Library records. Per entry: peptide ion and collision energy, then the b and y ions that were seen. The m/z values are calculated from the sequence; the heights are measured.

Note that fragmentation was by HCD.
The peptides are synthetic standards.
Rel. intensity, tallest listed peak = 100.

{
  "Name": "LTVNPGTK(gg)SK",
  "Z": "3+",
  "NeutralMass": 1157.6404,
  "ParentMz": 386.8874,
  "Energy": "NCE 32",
  "mz": [731.40, 366.21, 577.33, 428.25, 476.28, 215.14, 634.35, 234.14, 845.45, 147.11, 423.23, 314.21, 582.32, 289.17],
  "intensity": [100, 82, 82, 75, 66, 63, 62, 44, 20, 12, 10, 4, 2, 1],
  "annotation": ["y6", "y6^2", "y4", "b4", "y3", "b2", "y5", "y2", "y7", "y1", "y7^2", "b3", "b6", "y4^2"]
}

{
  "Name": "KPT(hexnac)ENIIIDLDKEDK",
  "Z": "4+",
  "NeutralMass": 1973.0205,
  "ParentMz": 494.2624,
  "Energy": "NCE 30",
  "mz": [975.50, 862.42, 747.39, 488.25, 262.14, 634.30, 519.28, 1088.58, 147.11, 374.20, 431.71, 226.15, 544.80, 260.14, 391.18],
  "intensity": [100, 96, 36, 34, 23, 23, 21, 19, 16, 13, 11, 9, 4, 3, 3],
  "annotation": ["y8", "y7", "y6", "y8^2", "y2", "y5", "y4", "y9", "y1", "y6^2", "y7^2", "b2", "y9^2", "y4^2", "y3"]
}

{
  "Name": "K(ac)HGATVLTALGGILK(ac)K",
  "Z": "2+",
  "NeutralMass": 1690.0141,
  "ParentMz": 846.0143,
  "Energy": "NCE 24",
  "mz": [308.17, 1383.86, 760.96, 1055.68, 657.43, 636.35, 942.60, 317.22, 1255.80, 749.43, 1034.60, 436.23, 430.30, 1374.81, 1154.75, 1261.73, 841.55, 770.51, 772.96, 921.52, 537.28, 365.19, 1091.62, 1326.84, 600.41, 850.48, 147.11, 574.82, 631.37, 1148.64, 1544.92],
  "intensity": [100, 91, 33, 31, 29, 27, 26, 25, 23, 21, 21, 20, 17, 17, 16, 16, 15, 14, 14, 13, 12, 10, 10, 9, 8, 8, 7, 7, 6, 5, 5],
  "annotation": ["b2", "y14", "y15^2", "y10", "y6", "b6", "y9", "y2", "y12", "b7", "b10", "b4", "y3", "b14", "y11", "b13", "y8", "y7", "b15^2", "b9", "b5", "b3", "b11", "y13", "y5", "b8", "y1", "b12^2", "b13^2", "b12", "b15"]
}

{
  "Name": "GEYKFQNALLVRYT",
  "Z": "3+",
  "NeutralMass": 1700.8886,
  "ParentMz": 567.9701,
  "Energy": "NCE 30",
  "mz": [651.38, 538.30, 764.47, 187.07, 539.31, 938.44, 439.23, 867.40, 434.20, 753.36, 758.42, 469.72, 835.50, 120.07, 326.19, 949.55, 1051.52, 625.30, 676.89, 1224.67, 283.13, 350.13, 377.18, 382.74, 478.23, 710.39, 1077.61],
  "intensity": [100, 57, 44, 17, 16, 14, 13, 12, 11, 10, 10, 9, 6, 5, 5, 4, 4, 3, 3, 3, 2, 2, 2, 2, 2, 2, 1],
  "annotation": ["y5", "y4", "y6", "b2", "y9^2", "b8", "y3", "b7", "b7^2", "b6", "y12^2", "b8^2", "y7", "y1", "y5^2", "y8", "b9", "b5", "y11^2", "y10", "y2", "b3", "b6^2", "y6^2", "b4", "b12^2", "y9"]
}

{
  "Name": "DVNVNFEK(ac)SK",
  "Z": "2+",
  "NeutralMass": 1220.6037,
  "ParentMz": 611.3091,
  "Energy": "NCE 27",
  "mz": [794.40, 329.15, 1007.52, 215.10, 893.47, 680.36, 533.29, 428.21, 404.25, 234.14, 504.26, 147.11, 447.24, 542.26, 689.33, 553.80],
  "intensity": [100, 54, 53, 29, 29, 26, 14, 12, 11, 9, 9, 3, 3, 2, 2, 1],
  "annotation": ["y6", "b3", "y8", "b2", "y7", "y5", "y4", "b4", "y3", "y2", "y8^2", "y1", "y7^2", "b5", "b6", "y9^2"]
}

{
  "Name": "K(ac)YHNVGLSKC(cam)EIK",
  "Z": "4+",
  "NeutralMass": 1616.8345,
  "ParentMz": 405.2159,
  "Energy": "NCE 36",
  "mz": [471.24, 147.11, 549.27, 764.40, 260.20, 293.14, 585.28, 382.70, 741.37, 934.50, 677.37, 236.12, 334.18, 467.75, 389.24, 684.35, 339.19, 371.19, 642.84],
  "intensity": [100, 97, 81, 68, 66, 46, 43, 29, 27, 21, 20, 16, 16, 16, 15, 14, 4, 4, 3],
  "annotation": ["b3", "y1", "y4", "y6", "y2", "b4^2", "b4", "y6^2", "b6", "y8", "y5", "b3^2", "b2", "y8^2", "y3", "b5", "y5^2", "b6^2", "y11^2"]
}

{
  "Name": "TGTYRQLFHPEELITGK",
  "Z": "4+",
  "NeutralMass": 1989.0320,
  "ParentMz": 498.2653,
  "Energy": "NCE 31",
  "mz": [630.34, 443.75, 611.33, 886.49, 305.18, 204.13, 159.08, 730.35, 660.39, 147.11, 577.65, 789.44, 418.27, 786.89, 967.50, 512.28, 531.35, 615.32, 665.83, 523.29, 552.78, 601.31, 820.43, 843.44, 1104.56, 260.12, 707.35, 1023.55],
  "intensity": [100, 60, 42, 31, 29, 19, 15, 14, 13, 12, 10, 10, 9, 9, 7, 6, 6, 4, 4, 3, 3, 3, 3, 3, 3, 2, 1, 1],
  "annotation": ["y16^3", "y8^2", "y15^3", "y8", "y3", "y2", "b2", "b12^2", "y6", "y1", "y14^3", "y7", "y4", "b13^2", "b8", "y9^2", "y5", "b16^3", "b11^2", "y13^3", "b9^2", "b10^2", "b7", "b14^2", "b9", "b3", "b6", "y9"]
}